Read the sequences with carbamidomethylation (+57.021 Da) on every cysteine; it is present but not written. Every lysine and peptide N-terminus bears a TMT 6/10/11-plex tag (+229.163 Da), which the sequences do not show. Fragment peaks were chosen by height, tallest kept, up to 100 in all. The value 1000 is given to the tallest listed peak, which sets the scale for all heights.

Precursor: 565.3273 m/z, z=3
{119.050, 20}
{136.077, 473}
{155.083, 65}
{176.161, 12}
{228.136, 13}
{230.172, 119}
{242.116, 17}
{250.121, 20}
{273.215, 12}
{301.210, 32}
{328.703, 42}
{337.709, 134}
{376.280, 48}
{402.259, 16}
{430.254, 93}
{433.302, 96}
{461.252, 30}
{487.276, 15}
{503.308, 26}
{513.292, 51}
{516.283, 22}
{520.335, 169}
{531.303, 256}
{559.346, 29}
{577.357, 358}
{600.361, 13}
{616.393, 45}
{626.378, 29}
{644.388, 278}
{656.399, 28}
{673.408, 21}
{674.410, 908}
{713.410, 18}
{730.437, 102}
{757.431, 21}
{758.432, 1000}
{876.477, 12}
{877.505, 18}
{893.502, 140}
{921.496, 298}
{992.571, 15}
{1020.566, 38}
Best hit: AETLNYVPGSGK
P(correct): 99%
Also possible: n/a
PTMs: only the fixed ones; Elemental formula: C70[13C]8H126N16[15N]2O23; Share of listed intensity explained: 96%; Backbone bonds with an ion: 11 of 11; Species: Desulfitobacterium hafniense; Residues the ladder does not order: none
What each peak is:
- 136.077: Y immonium
- 155.083: internal PG
- 228.136: internal LN
- 230.172: whole tag
- 242.116: internal PGS
- 273.215: a_1
- 301.210: b_1
- 328.703: y_5-H2O^2+
- 337.709: y_5^2+
- 376.280: y_1
- 402.259: a_2
- 430.254: b_2
- 433.302: y_2
- 503.308: a_3
- 513.292: b_3-H2O
- 520.335: y_3
- 531.303: b_3
- 559.346: y_4-H2O
- 577.357: y_4
- 616.393: a_4
- 626.378: b_4-H2O
- 644.388: b_4
- 656.399: y_5-H2O
- 674.410: y_5
- 730.437: a_5
- 758.432: b_5
- 893.502: a_6
- 921.496: b_6
- 992.571: a_7
- 1020.566: b_7

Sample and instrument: Species sampled: Desulfitobacterium hafniense DCB-2. Protein cleavage by trypsin. Instrument = Orbitrap Fusion Lumos; fragmentation = HCD.